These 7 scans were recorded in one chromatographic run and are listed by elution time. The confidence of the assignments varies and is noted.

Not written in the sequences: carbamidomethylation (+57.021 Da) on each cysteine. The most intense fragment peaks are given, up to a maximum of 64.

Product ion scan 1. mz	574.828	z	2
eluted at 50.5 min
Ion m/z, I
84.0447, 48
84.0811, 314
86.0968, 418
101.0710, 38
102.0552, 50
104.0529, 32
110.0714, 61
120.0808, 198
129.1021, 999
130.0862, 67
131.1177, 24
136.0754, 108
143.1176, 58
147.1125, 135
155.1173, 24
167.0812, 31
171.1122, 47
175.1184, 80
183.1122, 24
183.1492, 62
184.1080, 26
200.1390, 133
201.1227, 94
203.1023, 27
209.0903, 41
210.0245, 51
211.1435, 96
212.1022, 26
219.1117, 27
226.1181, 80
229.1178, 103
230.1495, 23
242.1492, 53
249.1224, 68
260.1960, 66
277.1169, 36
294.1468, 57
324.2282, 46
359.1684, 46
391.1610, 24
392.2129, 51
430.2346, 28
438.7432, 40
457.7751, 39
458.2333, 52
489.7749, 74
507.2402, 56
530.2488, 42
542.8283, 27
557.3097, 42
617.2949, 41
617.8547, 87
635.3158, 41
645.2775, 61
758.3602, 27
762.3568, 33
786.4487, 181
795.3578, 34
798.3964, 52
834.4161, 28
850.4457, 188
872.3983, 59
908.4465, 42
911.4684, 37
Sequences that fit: {"VAKPNFVVM(+15.99)K": 0.90}
Fragment ions: y1 at 147.1125, y2 at 294.1468, y7 at 850.4457, y8^2 at 489.7749, b2 at 171.1122, y1-H2O at 129.1021, y1-NH3 at 130.0862, y2-CH4SO at 230.1495, y7-CH4SO at 786.4487, y8-CH4SO^2 at 457.7751, a2 at 143.1176, prec-CH4SO^2 at 542.8283, Imm-K-NH3 at 84.0811, Imm-M at 104.0529, Imm-F at 120.0808
Apparently also in the isolation window: FENLDMSHR/2 at m/z 574.76, with y1 at 175.1184, b2 at 277.1169, b3 at 391.1610, y4 at 530.2488, y5 at 645.2775, y6 at 758.3602, y7 at 872.3983

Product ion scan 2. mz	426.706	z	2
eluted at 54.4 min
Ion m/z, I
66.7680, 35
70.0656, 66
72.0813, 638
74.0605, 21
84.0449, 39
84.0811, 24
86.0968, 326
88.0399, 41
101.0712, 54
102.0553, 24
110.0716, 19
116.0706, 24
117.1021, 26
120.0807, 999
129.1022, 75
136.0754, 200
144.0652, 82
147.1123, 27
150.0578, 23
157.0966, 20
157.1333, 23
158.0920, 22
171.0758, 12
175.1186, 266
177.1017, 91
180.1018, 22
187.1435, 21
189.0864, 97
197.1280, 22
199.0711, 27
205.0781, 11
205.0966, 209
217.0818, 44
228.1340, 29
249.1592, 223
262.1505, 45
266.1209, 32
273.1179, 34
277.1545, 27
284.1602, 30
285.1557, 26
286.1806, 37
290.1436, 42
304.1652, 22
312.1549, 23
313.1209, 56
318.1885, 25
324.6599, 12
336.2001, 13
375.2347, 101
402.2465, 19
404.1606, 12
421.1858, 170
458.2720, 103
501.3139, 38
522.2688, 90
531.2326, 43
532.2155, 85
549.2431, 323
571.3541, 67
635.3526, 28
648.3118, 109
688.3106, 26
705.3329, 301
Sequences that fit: {"FGVQMDR": 0.99}
Fragment ions: y1 at 175.1186, y2 at 290.1436, y3 at 421.1858, y4 at 549.2431, y5 at 648.3118, y5^2 at 324.6599, y6 at 705.3329, b2 at 205.0966, b3 at 304.1652, y1-NH3 at 158.0920, y2-NH3 at 273.1179, y3-NH3 at 404.1606, y4-H2O at 531.2326, y4-NH3 at 532.2155, y4-H2O^2 at 266.1209, y6-NH3 at 688.3106, a2 at 177.1017, int. GV-CO at 129.1022, int. GV at 157.0966, int. VQ at 228.1340, int. GVQ at 285.1557, Imm-V at 72.0813, Imm-Q-NH3 at 84.0449, Imm-D at 88.0399, Imm-Q at 101.0712, Imm-F at 120.0807

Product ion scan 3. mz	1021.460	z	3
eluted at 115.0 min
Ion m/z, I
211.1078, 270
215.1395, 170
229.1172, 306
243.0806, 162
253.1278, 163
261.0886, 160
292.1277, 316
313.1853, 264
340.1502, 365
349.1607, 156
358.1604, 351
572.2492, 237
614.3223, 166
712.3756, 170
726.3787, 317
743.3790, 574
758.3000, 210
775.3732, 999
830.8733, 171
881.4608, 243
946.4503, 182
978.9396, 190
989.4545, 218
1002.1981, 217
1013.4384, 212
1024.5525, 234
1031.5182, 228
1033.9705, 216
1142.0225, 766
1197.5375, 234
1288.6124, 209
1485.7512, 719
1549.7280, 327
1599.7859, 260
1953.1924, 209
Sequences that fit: {"EVEMYQGAAQYENPPHIYALADSM(+15.99)YR": 0.60, "anything else": 0.40}
Fragment ions: y4 at 572.2492, y6 at 758.3000, y13 at 1549.7280, y13^2 at 775.3732, y20^2 at 1142.0225, b2 at 229.1172, b3 at 358.1604, y13-CH4SO^2 at 743.3790, y14-CH4SO at 1599.7859, y17-NH3^2 at 1033.9705, y21-NH3^2 at 1197.5375, b2-H2O at 211.1078, b3-H2O at 340.1502, int. EM-H2O at 243.0806, int. EM at 261.0886, int. YQ at 292.1277

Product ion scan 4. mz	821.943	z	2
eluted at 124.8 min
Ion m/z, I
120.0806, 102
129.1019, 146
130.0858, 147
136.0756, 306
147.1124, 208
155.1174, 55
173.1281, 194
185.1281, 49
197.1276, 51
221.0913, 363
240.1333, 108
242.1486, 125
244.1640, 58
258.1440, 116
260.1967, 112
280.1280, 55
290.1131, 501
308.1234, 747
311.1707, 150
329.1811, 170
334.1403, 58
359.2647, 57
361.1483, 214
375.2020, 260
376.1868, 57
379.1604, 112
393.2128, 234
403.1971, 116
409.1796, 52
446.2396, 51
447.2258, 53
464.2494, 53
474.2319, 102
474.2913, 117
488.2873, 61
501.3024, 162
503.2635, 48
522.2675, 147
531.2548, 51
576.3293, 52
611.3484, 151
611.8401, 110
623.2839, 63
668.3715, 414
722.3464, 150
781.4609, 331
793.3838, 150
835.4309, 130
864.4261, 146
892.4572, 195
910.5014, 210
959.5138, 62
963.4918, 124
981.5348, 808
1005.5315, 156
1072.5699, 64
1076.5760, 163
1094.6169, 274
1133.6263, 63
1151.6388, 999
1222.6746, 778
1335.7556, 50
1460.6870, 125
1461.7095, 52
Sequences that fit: {"YGSIAGLAELGHDVIK": 0.99}
Fragment ions: y1 at 147.1124, y2 at 260.1967, y3 at 359.2647, y4 at 474.2913, y5 at 611.3484, y6 at 668.3715, y7 at 781.4609, y8 at 910.5014, y9 at 981.5348, y10 at 1094.6169, y11 at 1151.6388, y12 at 1222.6746, y12^2 at 611.8401, y13 at 1335.7556, b2 at 221.0913, b3 at 308.1234, y1-H2O at 129.1019, y1-NH3 at 130.0858, y11-H2O at 1133.6263, b3-H2O at 290.1131, b4-H2O at 403.1971, b5-H2O at 474.2319, b6-H2O at 531.2548, a3 at 280.1280, int. IA at 185.1281, int. GSI-H2O at 240.1333, int. IAG at 242.1486, int. GSI at 258.1440, int. GSIA at 329.1811, int. GHDV at 409.1796, Imm-Y at 136.0756

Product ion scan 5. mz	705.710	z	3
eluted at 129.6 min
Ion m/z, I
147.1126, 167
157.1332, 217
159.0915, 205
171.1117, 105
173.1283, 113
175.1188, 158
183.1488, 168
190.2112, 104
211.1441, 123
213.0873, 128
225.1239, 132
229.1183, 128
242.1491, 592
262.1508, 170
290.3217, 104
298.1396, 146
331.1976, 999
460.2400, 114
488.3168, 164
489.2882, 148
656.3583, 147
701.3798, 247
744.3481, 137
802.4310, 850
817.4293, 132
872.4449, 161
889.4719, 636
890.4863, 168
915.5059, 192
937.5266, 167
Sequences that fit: {"LQVDSLVTESQLTGALEPSK": 0.90}
Fragment ions: y1 at 147.1126, y3 at 331.1976, y4 at 460.2400, y7 at 701.3798, y8 at 802.4310, y9 at 915.5059, b2 at 242.1491, b6 at 656.3583, b2-NH3 at 225.1239

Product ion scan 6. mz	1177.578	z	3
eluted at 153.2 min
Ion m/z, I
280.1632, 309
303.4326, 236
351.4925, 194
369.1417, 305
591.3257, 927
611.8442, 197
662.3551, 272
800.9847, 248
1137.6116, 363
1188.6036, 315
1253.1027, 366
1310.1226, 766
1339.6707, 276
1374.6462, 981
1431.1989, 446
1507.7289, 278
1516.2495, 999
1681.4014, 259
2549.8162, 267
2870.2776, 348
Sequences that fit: {"SDPSLGLLEDQPERPVNSWASDFNTLAPVYGR": 0.90}
Fragment ions: y5 at 591.3257, y6 at 662.3551, y10 at 1137.6116, y12 at 1339.6707, y21^2 at 1188.6036, y23^2 at 1310.1226, y24^2 at 1374.6462, y25^2 at 1431.1989, y27^2 at 1516.2495, y27-NH3^2 at 1507.7289, b4-H2O at 369.1417

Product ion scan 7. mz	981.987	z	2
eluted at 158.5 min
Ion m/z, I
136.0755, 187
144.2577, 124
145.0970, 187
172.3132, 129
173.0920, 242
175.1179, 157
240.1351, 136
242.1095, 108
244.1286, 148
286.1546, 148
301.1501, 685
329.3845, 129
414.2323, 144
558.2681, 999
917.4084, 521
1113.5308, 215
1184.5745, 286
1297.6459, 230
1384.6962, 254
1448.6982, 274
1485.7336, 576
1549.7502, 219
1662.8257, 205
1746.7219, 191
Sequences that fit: {"TAQLTSLAM(+15.99)LMLDGYYR": 0.85, "anything else": 0.15}
Fragment ions: y1 at 175.1179, y4 at 558.2681, y7 at 917.4084, y12 at 1448.6982, y13 at 1549.7502, y14 at 1662.8257, b2 at 173.0920, b3 at 301.1501, b4 at 414.2323, y10-CH4SO at 1184.5745, y12-CH4SO at 1384.6962, y13-CH4SO at 1485.7336, a2 at 145.0970, Imm-Y at 136.0755

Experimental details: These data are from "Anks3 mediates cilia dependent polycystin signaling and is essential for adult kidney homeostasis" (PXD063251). Taxon: Mus musculus. The sample: strain: Pkd1 flox/flox; Pax8rtTA; TetOCre; material: primary kidney cell culture; extract: anti-Anks3 immunoprecipitate, 75 kDa gel band. The protease here was trypsin. Acquisition was done on Q Exactive Plus.